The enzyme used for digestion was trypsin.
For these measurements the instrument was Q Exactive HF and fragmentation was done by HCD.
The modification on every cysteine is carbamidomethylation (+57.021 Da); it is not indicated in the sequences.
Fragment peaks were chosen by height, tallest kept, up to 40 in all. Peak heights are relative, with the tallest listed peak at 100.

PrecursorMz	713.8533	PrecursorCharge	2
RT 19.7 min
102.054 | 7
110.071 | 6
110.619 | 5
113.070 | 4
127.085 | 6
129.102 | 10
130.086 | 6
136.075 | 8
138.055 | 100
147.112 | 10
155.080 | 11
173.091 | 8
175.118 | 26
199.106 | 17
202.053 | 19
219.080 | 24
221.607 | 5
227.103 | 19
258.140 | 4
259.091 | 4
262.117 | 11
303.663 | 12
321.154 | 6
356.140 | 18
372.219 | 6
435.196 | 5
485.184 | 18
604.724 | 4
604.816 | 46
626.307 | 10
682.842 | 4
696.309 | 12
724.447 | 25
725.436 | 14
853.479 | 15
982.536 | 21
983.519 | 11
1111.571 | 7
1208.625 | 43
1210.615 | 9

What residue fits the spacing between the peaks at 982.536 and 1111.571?
Spacing 129.035 -> glutamate (E), residue mass 129.043.

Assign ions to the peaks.
mz,ion
147.112,y(1) +K
372.219,y(4) +GPA
724.447,y(7) +PVR
853.479,y(8) +E
982.536,y(9) +E
1111.571,y(10) +E
1208.625,y(11) +P
604.816,y(11)^2
219.080,b(2) +AM[Oxidation]
129.102,y(1)-H2O
130.086,y(1)-NH3
155.080,b(2)-CH4SO
485.184,PEEE internal
102.054,E immonium

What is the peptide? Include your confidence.
AM[Oxidation]PEEEPVRGPAK (prob. 99%)

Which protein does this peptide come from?
Probable ATP-dependent RNA helicase DDX27 (DDX27, Q96GQ7, Homo sapiens), residues 695 to 707.

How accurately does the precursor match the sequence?
Calculated m/z 713.8534 implies an error of -0.1 ppm.